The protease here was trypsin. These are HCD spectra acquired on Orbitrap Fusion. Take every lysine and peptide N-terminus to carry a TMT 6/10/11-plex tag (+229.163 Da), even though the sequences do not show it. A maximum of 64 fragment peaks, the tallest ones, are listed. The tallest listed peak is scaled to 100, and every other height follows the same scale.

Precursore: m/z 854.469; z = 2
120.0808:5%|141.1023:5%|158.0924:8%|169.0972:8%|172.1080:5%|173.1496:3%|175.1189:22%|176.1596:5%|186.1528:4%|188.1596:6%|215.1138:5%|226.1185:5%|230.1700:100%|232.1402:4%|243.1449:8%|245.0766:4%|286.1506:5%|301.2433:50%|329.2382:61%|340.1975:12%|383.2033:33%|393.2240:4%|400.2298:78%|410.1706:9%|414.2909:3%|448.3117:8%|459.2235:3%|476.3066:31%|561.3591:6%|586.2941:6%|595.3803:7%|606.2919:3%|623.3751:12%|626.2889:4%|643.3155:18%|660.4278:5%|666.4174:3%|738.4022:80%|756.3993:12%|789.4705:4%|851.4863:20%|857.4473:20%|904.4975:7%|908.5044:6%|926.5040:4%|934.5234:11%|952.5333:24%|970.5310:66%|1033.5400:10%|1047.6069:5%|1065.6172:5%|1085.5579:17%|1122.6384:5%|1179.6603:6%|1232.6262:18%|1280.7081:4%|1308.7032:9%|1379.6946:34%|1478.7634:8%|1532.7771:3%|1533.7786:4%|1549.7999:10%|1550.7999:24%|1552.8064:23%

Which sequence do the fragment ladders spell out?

A neutral mass of 1706.923 Da follows from the precursor at m/z 854.469 with charge 2+.

With water plus a proton (19.018) as the starting point, the y ladder from the C-terminus reads:
y1 175.1189: +156.1011 = R
y2 232.1402: +57.0213 = G
y4 400.2298: +168.0896 = perhaps A + P (order unknown)
y? 586.2941: +186.0643 = perhaps W, or A + D, or E + G (order unknown)
y? 643.3155: +57.0214 = G
y? 756.3993: +113.0838 = L/I
y? 857.4473: +101.0480 = T
y? 970.5310: +113.0837 = L/I
y? 1085.5579: +115.0269 = D
y? 1232.6262: +147.0683 = F
y? 1379.6946: +147.0684 = F
Step from the last y ion to MH+: 328.24 = V with the terminal +229.16

b series | from N-terminus | start H+ (1.007):
b1 329.2382: +328.2309 = V with the terminal +229.16
b2 476.3066: +147.0684 = F
b3 623.3751: +147.0685 = F
b4 738.4022: +115.0271 = D
b5 851.4863: +113.0841 = L/I
b6 952.5333: +101.0470 = T
b7 1065.6172: +113.0839 = L/I
b8 1122.6384: +57.0212 = G
b9 1179.6603: +57.0219 = G
b10 1308.7032: +129.0429 = E

These singly charged ions give only part of the sequence: VFFDLTLGGE[168.0896]GR. Any L could be I.

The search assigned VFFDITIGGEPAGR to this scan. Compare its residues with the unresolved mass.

168.0896: PA, 168.090 by calculation
The whole peptide comes to 1706.919 Da, against 1706.923 measured.

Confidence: 99%
Marked peaks:
Imm-F 120.0808
int. PA-CO 141.1023
y1-NH3 158.0924
int. PA 169.0972
y1 175.1189
y2-NH3 215.1138
int. PAG 226.1185
tag ion 230.1700
y2 232.1402
y3-NH3 286.1506
a1 301.2433
b1 329.2382
y4-NH3 383.2033
y4 400.2298
int. FFD 410.1706
a2 448.3117
b2 476.3066
y6 586.2941
a3 595.3803
b3 623.3751
y7-NH3 626.2889
y7 643.3155
b4 738.4022
y8 756.3993
b5 851.4863
y9 857.4473
b6-H2O 934.5234
b6 952.5333
y10 970.5310
b7-H2O 1047.6069
b7 1065.6172
y11 1085.5579
b8 1122.6384
b9 1179.6603
y12 1232.6262
a10 1280.7081
b10 1308.7032
y13 1379.6946